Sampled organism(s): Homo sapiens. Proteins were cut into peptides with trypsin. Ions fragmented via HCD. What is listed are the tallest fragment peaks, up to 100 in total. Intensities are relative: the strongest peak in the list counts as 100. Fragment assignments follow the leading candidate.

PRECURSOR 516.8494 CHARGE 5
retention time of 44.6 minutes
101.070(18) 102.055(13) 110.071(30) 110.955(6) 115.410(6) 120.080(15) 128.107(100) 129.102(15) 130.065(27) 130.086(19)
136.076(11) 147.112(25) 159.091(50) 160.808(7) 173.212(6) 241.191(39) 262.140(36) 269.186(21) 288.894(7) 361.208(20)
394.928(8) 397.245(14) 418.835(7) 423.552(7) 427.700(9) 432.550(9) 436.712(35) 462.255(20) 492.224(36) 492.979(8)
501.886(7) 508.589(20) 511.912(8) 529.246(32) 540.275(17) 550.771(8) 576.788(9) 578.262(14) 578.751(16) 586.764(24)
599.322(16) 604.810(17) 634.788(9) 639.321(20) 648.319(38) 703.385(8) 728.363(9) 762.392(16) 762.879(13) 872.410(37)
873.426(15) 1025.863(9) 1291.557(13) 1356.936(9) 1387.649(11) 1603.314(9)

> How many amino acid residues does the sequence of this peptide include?
The peptide has 22 residues.

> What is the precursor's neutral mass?
With 1.00728 as the proton mass, (m/z − 1.00728) × 5 = 2579.211 Da.

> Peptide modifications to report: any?
Yes, record acetylation on the N-terminus.

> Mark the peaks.
  147.112 y(1)+
  262.140 y(2)+
  361.208 y(3)+
  462.255 y(4)+
  599.322 y(5)+
  728.363 y(6)+
  872.410 y(8)+
  436.712 y(8)++
  529.246 y(10)++
  586.764 y(11)++
  269.186 b(2)+
  397.245 b(3)+
  604.810 b(9)++
  648.319 b(10)++
  432.550 b(10)+++
  508.589 b(12)+++
  129.102 y(1)-H2O+
  130.086 y(1)-NH3+
  427.700 y(8)-H2O++
  492.224 y(9)-NH3++
  634.788 y(12)-NH3++
  639.321 b(10)-H2O++
  128.107 a(1)+
  241.191 a(2)+
  101.070 Q immonium
  102.055 E immonium
  110.071 H immonium
  120.080 F immonium
  159.091 W immonium

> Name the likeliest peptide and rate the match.
(ac)-LIQFHFHWGSLDGQGSEHTVDK [0.99]

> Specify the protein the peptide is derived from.
Carbonic anhydrase 2 (CA2, P00918), residues 90 to 111.

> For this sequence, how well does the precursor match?
Since the calculated m/z is 516.8511, the error works out to -3.4 ppm.

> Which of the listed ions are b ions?
b2, b3, b9, b10 and b12.